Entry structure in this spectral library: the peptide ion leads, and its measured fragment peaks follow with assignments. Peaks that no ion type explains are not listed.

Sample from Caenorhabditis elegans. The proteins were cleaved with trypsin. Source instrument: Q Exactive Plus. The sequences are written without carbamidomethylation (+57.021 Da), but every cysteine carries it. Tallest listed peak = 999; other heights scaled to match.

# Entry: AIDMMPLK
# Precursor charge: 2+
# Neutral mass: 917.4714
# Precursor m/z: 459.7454
129.102, 52 y1-H2O
147.113, 94 y1
157.134, 999 a2
185.129, 63 b2
247.075, 47 int(DM)
357.250, 698 y3
488.288, 80 y4
734.357, 521 y6
Reliability: 90%